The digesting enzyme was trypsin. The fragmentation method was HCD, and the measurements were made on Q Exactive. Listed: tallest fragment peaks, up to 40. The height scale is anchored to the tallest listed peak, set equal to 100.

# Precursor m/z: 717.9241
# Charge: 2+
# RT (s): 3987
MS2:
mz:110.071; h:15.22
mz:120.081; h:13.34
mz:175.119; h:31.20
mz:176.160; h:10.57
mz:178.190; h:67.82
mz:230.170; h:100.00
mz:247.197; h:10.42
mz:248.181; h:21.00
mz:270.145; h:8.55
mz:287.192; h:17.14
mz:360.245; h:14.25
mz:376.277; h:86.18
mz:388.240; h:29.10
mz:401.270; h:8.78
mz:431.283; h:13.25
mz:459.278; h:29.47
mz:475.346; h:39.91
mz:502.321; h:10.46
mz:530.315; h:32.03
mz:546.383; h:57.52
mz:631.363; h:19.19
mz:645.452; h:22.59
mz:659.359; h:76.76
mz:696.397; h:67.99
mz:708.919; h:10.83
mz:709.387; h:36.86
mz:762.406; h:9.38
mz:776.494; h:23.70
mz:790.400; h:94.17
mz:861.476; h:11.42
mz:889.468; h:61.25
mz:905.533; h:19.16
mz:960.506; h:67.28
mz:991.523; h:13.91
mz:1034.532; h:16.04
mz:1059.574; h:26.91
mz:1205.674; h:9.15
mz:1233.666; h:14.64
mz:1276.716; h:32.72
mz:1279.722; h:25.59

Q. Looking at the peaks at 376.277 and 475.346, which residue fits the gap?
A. The difference is 99.069, which corresponds to valine (V), residue mass 99.068.

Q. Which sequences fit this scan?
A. [+229.1629]-GTAAEMVAVK[+229.1629]
Confidence: 99%

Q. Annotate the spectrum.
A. whole tag at 230.170 | b1 at 287.192 | a2 at 360.245 | y1 at 376.277 | b2 at 388.240 | a3 at 431.283 | b3 at 459.278 | y2 at 475.346 | a4 at 502.321 | b4 at 530.315 | y3 at 546.383 | a5 at 631.363 | y4 at 645.452 | b5 at 659.359 | parent-H2O^2+ at 708.919 | a6 at 762.406 | y5 at 776.494 | b6 at 790.400 | a7 at 861.476 | b7 at 889.468 | y6 at 905.533 | b8 at 960.506 | b9 at 1059.574

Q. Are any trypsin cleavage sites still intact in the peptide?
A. Zero.